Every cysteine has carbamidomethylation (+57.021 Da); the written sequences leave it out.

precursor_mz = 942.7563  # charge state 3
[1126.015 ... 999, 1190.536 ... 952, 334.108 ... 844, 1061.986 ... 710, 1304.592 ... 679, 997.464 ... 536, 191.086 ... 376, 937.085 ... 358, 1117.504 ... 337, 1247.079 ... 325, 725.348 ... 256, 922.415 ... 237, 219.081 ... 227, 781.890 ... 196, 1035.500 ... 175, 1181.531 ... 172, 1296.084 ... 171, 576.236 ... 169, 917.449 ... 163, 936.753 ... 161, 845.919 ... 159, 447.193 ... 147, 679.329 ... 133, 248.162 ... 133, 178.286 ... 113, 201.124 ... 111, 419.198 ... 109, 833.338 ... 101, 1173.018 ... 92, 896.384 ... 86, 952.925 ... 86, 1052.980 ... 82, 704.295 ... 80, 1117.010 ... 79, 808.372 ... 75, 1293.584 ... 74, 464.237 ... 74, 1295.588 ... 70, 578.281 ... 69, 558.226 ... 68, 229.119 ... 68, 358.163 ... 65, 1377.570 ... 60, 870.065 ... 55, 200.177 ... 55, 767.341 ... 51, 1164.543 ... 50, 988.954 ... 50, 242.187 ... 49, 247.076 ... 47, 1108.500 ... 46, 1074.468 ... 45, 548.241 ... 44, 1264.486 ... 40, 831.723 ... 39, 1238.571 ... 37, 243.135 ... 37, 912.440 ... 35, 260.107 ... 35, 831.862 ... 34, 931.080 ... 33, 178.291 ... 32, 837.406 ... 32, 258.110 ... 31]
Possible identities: {"SMDLEQECE(me)QLREELNETNSETK": "90%"}
Mods: methylation on E9
Mass error: +4.9 ppm
Cleavages seen: 19 of 22
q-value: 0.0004
From protein: DNA-directed RNA polymerase subunit beta' (rpoC, P0A8T8)
Protein positions: 191-213
Observed mass: 2825.247 Da
Order taken from the database: S1-M2, S20-E21, T22-K23
Marked peaks:
| m/z | ion |
|---|---|
| 191.09 | a2 |
| 201.12 | int(DL-CO) |
| 219.08 | b2 |
| 229.12 | int(DL) |
| 243.14 | int(LE) |
| 247.08 | int(MD) |
| 248.16 | y2 |
| 258.11 | int(EQ) |
| 334.11 | b3 |
| 358.16 | int(DLE) |
| 419.20 | a4 |
| 447.19 | b4 |
| 464.24 | y4 |
| 548.24 | a5 |
| 558.23 | b5-H2O |
| 576.24 | b5 |
| 578.28 | y5 |
| 679.33 | y6 |
| 704.30 | b6 |
| 725.35 | y12++ |
| 767.34 | b12++ |
| 781.89 | y13++ |
| 808.37 | y7 |
| 831.72 | y20+++ |
| 831.86 | b13++ |
| 833.34 | b7 |
| 837.41 | y14-NH3++ |
| 845.92 | y14++ |
| 870.07 | y21+++ |
| 896.38 | b14++ |
| 917.45 | y15++ |
| 922.42 | y8 |
| 936.75 | precursor-H2O+++ |
| 937.09 | precursor-NH3+++ |
| 952.93 | b15++ |
| 988.95 | y16-NH3++ |
| 997.46 | y16++ |
| 1035.50 | y9 |
| 1052.98 | y17-H2O++ |
| 1061.99 | y17++ |
| 1074.47 | b17++ |
| 1117.01 | y18-H2O++ |
| 1117.50 | y18-NH3++ |
| 1126.02 | y18++ |
| 1164.54 | y10 |
| 1173.02 | b19-H2O++ |
| 1181.53 | y19-H2O++ |
| 1190.54 | y19++ |
| 1238.57 | y20-NH3++ |
| 1247.08 | y20++ |
| 1264.49 | b10 |
| 1293.58 | y11 |
| 1295.59 | y21-H2O++ |
| 1296.08 | y21-NH3++ |
| 1304.59 | y21++ |
| 1377.57 | b11 |

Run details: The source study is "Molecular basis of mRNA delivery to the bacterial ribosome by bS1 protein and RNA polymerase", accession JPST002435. The sample was sourced from Escherichia coli. Sample conditions: fraction: peptide SEC fraction 7. The sample was digested using trypsin. The peptide ions were fragmented by HCD; the mass spectrometer was Orbitrap Fusion Lumos.